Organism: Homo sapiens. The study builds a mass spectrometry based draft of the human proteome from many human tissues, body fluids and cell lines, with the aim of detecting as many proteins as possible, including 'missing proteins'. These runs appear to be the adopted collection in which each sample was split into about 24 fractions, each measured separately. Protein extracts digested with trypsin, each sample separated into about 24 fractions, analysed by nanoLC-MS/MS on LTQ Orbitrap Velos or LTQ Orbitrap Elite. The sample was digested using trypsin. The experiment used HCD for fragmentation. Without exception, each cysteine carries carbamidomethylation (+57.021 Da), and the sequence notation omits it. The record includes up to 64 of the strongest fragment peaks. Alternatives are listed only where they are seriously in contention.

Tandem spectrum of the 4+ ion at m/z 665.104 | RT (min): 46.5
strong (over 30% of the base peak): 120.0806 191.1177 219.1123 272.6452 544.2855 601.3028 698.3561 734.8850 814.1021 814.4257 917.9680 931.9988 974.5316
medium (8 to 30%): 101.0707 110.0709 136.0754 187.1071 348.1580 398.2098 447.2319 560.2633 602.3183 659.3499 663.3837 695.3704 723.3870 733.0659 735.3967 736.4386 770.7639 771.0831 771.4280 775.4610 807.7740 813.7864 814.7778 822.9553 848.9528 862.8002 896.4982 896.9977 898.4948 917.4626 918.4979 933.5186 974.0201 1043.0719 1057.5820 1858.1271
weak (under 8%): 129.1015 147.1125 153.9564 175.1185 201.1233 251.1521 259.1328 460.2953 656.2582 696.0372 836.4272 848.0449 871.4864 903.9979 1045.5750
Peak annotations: 110.07 [immonium H], 120.08 [immonium F], 175.12 [y1], 191.12 [a2], 219.11 [b2], 251.15 [int(LH)], 272.65 [y6++], 348.16 [b3], 398.21 [y9++], 447.23 [y5], 544.29 [y6], 601.30 [y7], 695.37 [y20+++], 698.36 [y8], 733.07 [y21+++], 734.89 [y15++], 770.76 [y22+++], 848.95 [y17++], 862.80 [y24+++], 917.46 [y18++], 917.97 [y18++ isotope], 932.00 [b16++], 974.02 [y19++], 1057.58 [b19++]
Ranking:
#1 AFELLHLHLDLRAEFGPPGPGAGSR (99%)
Matched intensity: 59%
Bonds covered: 15 of 24
Protein's organism: Homo sapiens
Residues whose order the peaks leave open: L9-D10, L11-G16, G21-S24